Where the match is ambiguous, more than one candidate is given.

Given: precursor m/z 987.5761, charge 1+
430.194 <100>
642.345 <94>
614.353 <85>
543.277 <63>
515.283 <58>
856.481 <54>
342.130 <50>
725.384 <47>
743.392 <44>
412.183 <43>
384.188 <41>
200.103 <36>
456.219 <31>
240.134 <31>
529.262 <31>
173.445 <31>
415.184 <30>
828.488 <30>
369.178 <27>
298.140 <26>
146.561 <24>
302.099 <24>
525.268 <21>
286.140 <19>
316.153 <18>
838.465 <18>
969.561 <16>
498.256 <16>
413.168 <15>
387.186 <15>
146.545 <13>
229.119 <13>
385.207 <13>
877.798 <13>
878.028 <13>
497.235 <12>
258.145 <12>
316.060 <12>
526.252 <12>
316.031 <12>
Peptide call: KEGDIVTLI
Confidence in the match: confident, 99%
Formula: C44H78N10O15; Mass error: +4.1 ppm; Matched intensity: 64%; Cleavages seen: 6 of 8; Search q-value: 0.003; Protein: SH3 domain-containing kinase-binding protein 1 (SH3KBP1, Q96B97); Organism: Homo sapiens; Measured neutral mass: 986.569 Da
Assignments:
b2: 258.145
b4: 430.194
b5: 543.277
b6: 642.345
b7: 743.392
b8: 856.481
b4-H2O: 412.183
b4-NH3: 413.168
b5-H2O: 525.268
b5-NH3: 526.252
b7-H2O: 725.384
b8-H2O: 838.465
a5: 515.283
a6: 614.353
a8: 828.488
precursor-H2O: 969.561
int. DI: 229.119
int. GDI: 286.140
int. EGD: 302.099
int. GDIV: 385.207
int. EGDI: 415.184

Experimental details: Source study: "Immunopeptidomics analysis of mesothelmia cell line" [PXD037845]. Organism(s): Homo sapiens. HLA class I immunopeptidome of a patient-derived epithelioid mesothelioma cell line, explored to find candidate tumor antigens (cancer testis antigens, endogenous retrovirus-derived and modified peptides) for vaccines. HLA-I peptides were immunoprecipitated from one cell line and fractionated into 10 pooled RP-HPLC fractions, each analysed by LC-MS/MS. No protease was added before measurement. Data acquired on Orbitrap Fusion.